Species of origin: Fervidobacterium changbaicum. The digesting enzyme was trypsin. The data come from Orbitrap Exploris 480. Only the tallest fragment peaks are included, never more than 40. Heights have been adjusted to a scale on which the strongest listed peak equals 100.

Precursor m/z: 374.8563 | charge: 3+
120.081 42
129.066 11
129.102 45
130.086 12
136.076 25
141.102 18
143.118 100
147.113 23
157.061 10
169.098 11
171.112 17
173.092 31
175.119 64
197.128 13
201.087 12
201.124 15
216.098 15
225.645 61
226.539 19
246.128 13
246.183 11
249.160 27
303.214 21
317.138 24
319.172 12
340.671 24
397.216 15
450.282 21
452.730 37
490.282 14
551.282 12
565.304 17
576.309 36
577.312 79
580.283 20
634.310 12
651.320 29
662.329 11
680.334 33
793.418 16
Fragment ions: 175.12 is y1 +R; 303.21 is y2 +K; 450.28 is y3 +F; 225.65 is y3^2; 565.30 is y4 +D; 680.33 is y5 +D; 340.67 is y5^2; 793.42 is y6 +L; 397.22 is y6^2; 662.33 is y5-18; 452.73 is y7-17^2; 120.08 is F immonium
Candidate sequences:
#1 NSQLDDFKR 99%
Molecular formula: C47H75N15O17
Monoisotopic mass: 1121.5465 Da
Mass error: +0.5 ppm
Matched intensity: 35%
Precursor neutral mass: 1121.547 Da